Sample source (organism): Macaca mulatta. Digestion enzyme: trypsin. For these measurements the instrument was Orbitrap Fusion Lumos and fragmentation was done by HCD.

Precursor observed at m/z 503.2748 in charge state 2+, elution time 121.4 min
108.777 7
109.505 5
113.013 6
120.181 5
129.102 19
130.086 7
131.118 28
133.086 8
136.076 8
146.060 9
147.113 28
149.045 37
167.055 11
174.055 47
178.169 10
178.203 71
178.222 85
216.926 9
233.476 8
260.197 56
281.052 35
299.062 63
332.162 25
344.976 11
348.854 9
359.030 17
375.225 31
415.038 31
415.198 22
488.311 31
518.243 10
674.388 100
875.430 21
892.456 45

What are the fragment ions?
129.102,y1-H2O
130.086,y1-NH3
147.113,y1
260.197,y2
332.162,b2
375.225,y3
415.198,WLD internal
488.311,y4
518.243,b3
674.388,y5
875.430,y6-NH3
892.456,y6

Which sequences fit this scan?
1. LW(diox)WLDLK - very likely

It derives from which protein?
Hemopexin (EGK_06541, G7NE15), residues 380 to 386 (shared; other genes: 1).